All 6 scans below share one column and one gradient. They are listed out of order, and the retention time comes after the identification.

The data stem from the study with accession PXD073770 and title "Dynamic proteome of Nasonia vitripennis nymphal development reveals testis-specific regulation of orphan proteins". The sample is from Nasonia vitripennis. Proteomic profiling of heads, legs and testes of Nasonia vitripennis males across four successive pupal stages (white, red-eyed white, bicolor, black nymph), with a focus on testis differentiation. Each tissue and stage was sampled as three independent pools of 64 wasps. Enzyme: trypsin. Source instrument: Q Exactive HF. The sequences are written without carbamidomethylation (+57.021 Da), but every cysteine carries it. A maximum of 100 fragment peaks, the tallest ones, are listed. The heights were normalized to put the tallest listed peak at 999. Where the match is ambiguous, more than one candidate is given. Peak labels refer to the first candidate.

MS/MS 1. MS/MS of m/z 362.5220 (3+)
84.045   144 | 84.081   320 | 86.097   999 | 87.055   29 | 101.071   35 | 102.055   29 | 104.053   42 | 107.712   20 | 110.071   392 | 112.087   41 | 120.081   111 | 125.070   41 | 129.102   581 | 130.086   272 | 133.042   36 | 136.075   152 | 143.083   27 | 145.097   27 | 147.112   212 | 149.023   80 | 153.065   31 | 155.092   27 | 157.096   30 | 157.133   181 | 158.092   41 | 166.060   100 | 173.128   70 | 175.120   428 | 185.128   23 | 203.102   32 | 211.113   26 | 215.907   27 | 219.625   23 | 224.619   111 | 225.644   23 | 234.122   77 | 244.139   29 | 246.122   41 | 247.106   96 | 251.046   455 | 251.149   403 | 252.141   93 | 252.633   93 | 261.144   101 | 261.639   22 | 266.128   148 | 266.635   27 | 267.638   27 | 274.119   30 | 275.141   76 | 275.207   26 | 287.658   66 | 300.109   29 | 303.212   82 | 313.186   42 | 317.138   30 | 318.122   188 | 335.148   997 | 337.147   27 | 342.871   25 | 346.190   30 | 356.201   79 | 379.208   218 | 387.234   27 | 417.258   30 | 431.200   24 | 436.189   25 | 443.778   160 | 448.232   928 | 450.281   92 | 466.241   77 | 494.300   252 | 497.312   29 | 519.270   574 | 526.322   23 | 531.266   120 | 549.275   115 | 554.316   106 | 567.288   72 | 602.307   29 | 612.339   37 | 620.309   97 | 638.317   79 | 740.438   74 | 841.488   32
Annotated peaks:
- 175.120: y1+ +R
- 335.148: y2+ +C
- 448.232: y3+ +I
- 224.619: y3++
- 519.270: y4+ +A
- 620.309: y5+ +T
- 251.149: b2+ +IH
- 379.208: b3+ +Q
- 466.241: b4+ +S
- 567.288: b5+ +T
- 638.317: b6+ +A
- 158.092: y1-NH3+
- 317.138: y2-H2O+
- 318.122: y2-NH3+
- 431.200: y3-NH3+
- 602.307: y5-H2O+
- 549.275: b5-H2O+
- 275.141: b5-H2O++
- 157.133: internal-AI-CO
- 185.128: internal-AI
- 274.119: internal-IC
- 84.045: imm. Q-NH3
- 86.097: imm. L/I
- 101.071: imm. Q
- 110.071: imm. H
- 112.087: imm. R-NH3
- 133.042: imm. C(cam)
Proposed sequence: IHQSTAICR (secure)
RT (min): 12.4

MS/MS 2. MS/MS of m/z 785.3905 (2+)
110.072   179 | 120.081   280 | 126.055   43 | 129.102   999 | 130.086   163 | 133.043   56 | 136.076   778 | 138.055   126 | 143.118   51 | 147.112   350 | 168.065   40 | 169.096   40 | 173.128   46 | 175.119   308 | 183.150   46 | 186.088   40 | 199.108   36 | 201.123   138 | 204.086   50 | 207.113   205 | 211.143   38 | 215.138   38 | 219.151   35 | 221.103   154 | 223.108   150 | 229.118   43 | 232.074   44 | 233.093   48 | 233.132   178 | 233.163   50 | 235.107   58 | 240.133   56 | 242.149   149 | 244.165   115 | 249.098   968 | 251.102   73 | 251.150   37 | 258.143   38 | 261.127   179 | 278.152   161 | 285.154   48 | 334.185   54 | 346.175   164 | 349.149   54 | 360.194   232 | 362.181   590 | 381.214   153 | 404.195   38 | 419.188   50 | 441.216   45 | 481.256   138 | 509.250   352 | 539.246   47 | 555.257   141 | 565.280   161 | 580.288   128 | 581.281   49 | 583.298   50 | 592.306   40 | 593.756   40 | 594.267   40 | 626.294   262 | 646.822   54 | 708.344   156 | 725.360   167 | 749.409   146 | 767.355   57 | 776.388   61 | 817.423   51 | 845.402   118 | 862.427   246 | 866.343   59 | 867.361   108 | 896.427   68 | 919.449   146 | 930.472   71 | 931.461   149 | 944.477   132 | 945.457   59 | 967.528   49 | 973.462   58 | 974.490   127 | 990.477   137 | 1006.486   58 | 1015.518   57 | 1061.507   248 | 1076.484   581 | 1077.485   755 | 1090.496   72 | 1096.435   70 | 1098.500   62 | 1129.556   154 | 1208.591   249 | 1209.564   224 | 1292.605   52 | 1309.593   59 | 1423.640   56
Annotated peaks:
- 147.112: y1+ +K
- 278.152: y2+ +M
- 441.216: y3+ +Y
- 555.257: y4+ +N
- 626.294: y5+ +A
- 725.360: y6+ +V
- 862.427: y7+ +H
- 990.477: y8+ +Q
- 1061.507: y9+ +A
- 1208.591: y10+ +F
- 249.098: b2+ +[Gln->pyro-Glu]-QH
- 362.181: b3+ +I
- 509.250: b4+ +F
- 580.288: b5+ +A
- 708.344: b6+ +Q
- 845.402: b7+ +H
- 944.477: b8+ +V
- 1015.518: b9+ +A
- 1129.556: b10+ +N
- 565.280: b10++
- 1292.605: b11+ +Y
- 1423.640: b12+ +M
- 129.102: y1-H2O+
- 130.086: y1-NH3+
- 261.127: y2-NH3+
- 973.462: y8-NH3+
- 232.074: b2-NH3+
- 221.103: a2+
- 334.185: a3+
- 481.256: a4+
- 776.388: prec-H2O++
- 186.088: internal-AN
- 251.150: internal-HI
- 285.154: internal-VAN
- 349.149: internal-ANY
- 110.072: imm. H
- 120.081: imm. F
- 136.076: imm. Y
Proposed sequence: [Gln->pyro-Glu]-QHIFAQHVANYMK (probable)
RT (min): 49.7

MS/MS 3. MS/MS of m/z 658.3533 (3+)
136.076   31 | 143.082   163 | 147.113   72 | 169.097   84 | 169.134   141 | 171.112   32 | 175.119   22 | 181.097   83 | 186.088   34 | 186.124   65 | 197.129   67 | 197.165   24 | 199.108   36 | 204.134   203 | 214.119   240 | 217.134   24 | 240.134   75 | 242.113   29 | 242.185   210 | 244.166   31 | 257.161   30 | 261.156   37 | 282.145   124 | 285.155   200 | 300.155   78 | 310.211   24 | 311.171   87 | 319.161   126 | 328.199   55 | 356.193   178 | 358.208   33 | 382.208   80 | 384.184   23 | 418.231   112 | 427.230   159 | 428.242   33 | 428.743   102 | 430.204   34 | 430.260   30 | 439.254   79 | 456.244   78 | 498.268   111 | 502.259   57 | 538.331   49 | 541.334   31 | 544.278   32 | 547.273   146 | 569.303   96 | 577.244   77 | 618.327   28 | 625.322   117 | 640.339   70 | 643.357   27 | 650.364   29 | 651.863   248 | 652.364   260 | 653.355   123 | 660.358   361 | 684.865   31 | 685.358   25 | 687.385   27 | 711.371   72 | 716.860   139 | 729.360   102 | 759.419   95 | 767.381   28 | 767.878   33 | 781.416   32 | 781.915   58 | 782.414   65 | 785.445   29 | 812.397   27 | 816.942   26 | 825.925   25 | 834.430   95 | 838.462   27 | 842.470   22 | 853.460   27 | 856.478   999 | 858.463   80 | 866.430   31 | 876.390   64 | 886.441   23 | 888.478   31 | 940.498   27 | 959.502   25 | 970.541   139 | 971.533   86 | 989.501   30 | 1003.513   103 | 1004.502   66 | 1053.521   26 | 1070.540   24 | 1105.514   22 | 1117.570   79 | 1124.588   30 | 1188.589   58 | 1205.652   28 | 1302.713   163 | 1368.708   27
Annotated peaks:
- 147.113: y1+ +K
- 204.134: y2+ +G
- 319.161: y3+ +D
- 418.231: y4+ +V
- 547.273: y5+ +E
- 660.358: y6+ +L
- 759.419: y7+ +V
- 856.478: y8+ +P
- 428.743: y8++
- 1003.513: y9+ +M[Oxidation]
- 502.259: y9++
- 1188.589: y11+ +GQ
- 716.860: y13++ +PF
- 767.381: y14++ +T
- 866.430: y16++ +PT
- 242.185: b2+ +IK
- 541.334: b5+ +PTT
- 785.445: b7+ +PF
- 842.470: b8+ +G
- 970.541: b9+ +Q
- 1117.570: b10+ +M[Oxidation]
- 186.124: y2-H2O+
- 838.462: y8-H2O+
- 1124.588: y11-CH4SO+
- 1368.708: y13-CH4SO+
- 684.865: y13-CH4SO++
- 834.430: y16-CH4SO++
- 282.145: internal-PTT-H2O
- 300.155: internal-PTT
- 310.211: internal-PVL
- 439.254: internal-PVLE
- 544.278: internal-PTTPF
- 577.244: internal-PFGQM[Oxidation]
- 767.878: y14++ isotope
Proposed sequence: IKPTTPFGQM[Oxidation]PVLEVDGK (secure)
RT (min): 57.1

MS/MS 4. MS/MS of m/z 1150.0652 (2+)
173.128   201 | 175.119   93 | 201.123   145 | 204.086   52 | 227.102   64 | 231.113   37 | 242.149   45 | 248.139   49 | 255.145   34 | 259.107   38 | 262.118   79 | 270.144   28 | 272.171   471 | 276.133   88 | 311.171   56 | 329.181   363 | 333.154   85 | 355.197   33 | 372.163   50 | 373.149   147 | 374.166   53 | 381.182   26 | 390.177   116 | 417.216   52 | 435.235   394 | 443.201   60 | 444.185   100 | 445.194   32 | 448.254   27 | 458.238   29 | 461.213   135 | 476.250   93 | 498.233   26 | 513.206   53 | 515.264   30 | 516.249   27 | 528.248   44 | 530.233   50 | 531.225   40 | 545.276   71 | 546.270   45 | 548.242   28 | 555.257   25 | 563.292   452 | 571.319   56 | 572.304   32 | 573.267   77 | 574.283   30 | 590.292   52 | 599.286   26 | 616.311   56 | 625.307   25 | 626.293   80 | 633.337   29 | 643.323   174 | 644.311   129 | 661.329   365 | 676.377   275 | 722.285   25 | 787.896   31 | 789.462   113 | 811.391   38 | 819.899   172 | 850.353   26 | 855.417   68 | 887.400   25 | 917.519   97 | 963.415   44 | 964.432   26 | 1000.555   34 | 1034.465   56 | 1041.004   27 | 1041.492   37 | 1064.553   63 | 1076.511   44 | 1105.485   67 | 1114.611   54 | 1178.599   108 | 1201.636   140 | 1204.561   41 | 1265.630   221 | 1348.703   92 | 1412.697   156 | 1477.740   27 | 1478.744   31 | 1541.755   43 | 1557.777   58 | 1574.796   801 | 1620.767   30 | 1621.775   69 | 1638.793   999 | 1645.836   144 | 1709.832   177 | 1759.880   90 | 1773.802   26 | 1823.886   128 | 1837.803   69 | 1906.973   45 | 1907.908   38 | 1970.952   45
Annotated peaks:
- 175.119: y1+ +R
- 272.171: y2+ +P
- 435.235: y3+ +Y
- 563.292: y4+ +Q
- 676.377: y5+ +I
- 789.462: y6+ +L
- 917.519: y7+ +Q
- 1064.553: y8+ +M[Oxidation]
- 1178.599: y9+ +N
- 1265.630: y10+ +S
- 1412.697: y11+ +F
- 1638.793: y13+ +PE
- 819.899: y13++
- 1709.832: y14+ +A
- 855.417: y14++
- 1823.886: y15+ +N
- 1970.952: y16+ +F
- 201.123: b2+ +SI
- 329.181: b3+ +Q
- 476.250: b4+ +F
- 590.292: b5+ +N
- 661.329: b6+ +A
- 255.145: y2-NH3+
- 546.270: y4-NH3+
- 1000.555: y8-CH4SO+
- 1201.636: y10-CH4SO+
- 1348.703: y11-CH4SO+
- 1477.740: y12-CH4SO+
- 1574.796: y13-CH4SO+
- 1621.775: y13-NH3+
- 787.896: y13-CH4SO++
- 811.391: y13-NH3++
- 1645.836: y14-CH4SO+
- 1759.880: y15-CH4SO+
- 1041.004: y17-H2O++
- 1041.492: y17-NH3++
- 311.171: b3-H2O+
- 458.238: b4-H2O+
- 573.267: b5-NH3+
- 643.323: b6-H2O+
- 173.128: a2+
- 448.254: a4+
- 633.337: a6+
- 227.102: internal-PE
- 242.149: internal-IQ
- 248.139: internal-QF-CO
- 262.118: internal-FN
- 276.133: internal-QF
- 333.154: internal-FNA
- 390.177: internal-QFN
- 461.213: internal-QFNA
- 722.285: internal-PEFSNM[Oxidation]
- 1478.744: y12-CH4SO+ isotope
Proposed sequence: SIQFNAPEFSNM[Oxidation]QLIQYPR (secure)
RT (min): 79.7

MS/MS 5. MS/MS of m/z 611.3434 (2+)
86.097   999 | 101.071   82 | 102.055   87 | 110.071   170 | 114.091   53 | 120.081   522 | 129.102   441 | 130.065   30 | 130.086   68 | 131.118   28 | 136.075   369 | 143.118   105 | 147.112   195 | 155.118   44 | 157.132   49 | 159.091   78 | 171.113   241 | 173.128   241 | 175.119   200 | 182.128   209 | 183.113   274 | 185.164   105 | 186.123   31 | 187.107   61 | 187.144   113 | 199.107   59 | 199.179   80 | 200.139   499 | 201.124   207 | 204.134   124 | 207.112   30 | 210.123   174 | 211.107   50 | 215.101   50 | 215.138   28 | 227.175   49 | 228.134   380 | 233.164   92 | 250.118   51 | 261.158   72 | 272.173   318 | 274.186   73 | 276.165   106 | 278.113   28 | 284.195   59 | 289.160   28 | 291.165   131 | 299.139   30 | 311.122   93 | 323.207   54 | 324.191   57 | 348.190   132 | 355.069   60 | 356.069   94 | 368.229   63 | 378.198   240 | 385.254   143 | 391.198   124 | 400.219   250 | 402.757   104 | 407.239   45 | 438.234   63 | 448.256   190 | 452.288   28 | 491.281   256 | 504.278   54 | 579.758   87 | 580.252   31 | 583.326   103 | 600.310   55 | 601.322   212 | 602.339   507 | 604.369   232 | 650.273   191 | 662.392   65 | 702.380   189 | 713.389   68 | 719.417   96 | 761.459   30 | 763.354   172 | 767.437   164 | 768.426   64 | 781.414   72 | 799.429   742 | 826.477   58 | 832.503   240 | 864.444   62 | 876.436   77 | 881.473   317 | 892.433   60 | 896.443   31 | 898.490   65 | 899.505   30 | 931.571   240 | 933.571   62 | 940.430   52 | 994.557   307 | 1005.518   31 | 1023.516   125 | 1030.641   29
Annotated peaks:
- 147.112: y1+ +K
- 204.134: y2+ +G
- 291.165: y3+ +S
- 378.198: y4+ +S
- 491.281: y5+ +L
- 604.369: y6+ +I
- 767.437: y7+ +Y
- 881.473: y8+ +N
- 994.557: y9+ +I
- 228.134: b2+ +QV
- 129.102: y1-H2O+
- 130.086: y1-NH3+
- 186.123: y2-H2O+
- 187.107: y2-NH3+
- 864.444: y8-NH3+
- 210.123: b2-H2O+
- 211.107: b2-NH3+
- 323.207: b3-H2O+
- 324.191: b3-NH3+
- 438.234: b4-NH3+
- 600.310: b5-H2O+
- 826.477: b7-H2O+
- 101.071: a1+
- 200.139: a2+
- 602.339: prec-H2O++
- 391.198: internal-INY
- 504.278: internal-INYI
- 86.097: imm. L/I
- 136.075: imm. Y
Proposed sequence: QVINYILSSGK (secure)
Probable co-eluting peptide: VAIIQHGLVVPTSEPIR [z=3] - b2+ 171.113, y1+ 175.119, b3+ 284.195, y3+ 385.254, y6+ 702.380, b7+ 719.417, y7+ 799.429, b8+ 832.503, b9+ 931.571, b10+ 1030.641
RT (min): 60.5

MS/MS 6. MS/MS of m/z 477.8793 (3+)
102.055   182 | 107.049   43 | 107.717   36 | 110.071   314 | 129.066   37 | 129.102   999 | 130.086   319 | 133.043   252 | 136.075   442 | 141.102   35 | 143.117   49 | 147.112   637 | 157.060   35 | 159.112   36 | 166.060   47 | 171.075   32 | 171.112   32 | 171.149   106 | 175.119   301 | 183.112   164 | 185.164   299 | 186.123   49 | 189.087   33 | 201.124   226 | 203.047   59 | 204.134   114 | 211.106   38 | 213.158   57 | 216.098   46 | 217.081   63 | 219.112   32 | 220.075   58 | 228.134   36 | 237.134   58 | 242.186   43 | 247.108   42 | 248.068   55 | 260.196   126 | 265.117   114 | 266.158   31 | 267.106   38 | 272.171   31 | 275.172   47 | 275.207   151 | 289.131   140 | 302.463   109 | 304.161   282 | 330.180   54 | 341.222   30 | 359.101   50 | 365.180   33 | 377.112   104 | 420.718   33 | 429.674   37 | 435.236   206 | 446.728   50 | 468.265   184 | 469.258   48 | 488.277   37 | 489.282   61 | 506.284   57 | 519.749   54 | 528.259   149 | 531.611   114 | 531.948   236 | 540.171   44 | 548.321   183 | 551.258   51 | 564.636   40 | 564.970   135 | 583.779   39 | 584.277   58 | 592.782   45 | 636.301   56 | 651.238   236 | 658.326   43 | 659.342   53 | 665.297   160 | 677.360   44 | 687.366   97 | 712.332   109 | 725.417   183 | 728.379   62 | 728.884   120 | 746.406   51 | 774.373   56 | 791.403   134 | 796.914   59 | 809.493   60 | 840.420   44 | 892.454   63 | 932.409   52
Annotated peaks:
- 147.112: y1+ +K
- 275.207: y2+ +K
- 435.236: y3+ +C
- 548.321: y4+ +I
- 677.360: y5+ +E
- 791.403: y6+ +N
- 892.454: y7+ +T
- 446.728: y7++
- 528.259: y8++ +Y
- 592.782: y9++ +E
- 636.301: y10++ +S
- 248.068: b2+ +CS
- 377.112: b3+ +E
- 540.171: b4+ +Y
- 129.102: y1-H2O+
- 130.086: y1-NH3+
- 659.342: y5-H2O+
- 330.180: y5-H2O++
- 774.373: y6-NH3+
- 519.749: y8-NH3++
- 583.779: y9-H2O++
- 584.277: y9-NH3++
- 359.101: b3-H2O+
- 133.043: a1+
- 220.075: a2+
- 102.055: imm. E
- 136.075: imm. Y
Proposed sequence: CSEYTNEICKK (secure)
RT (min): 19.5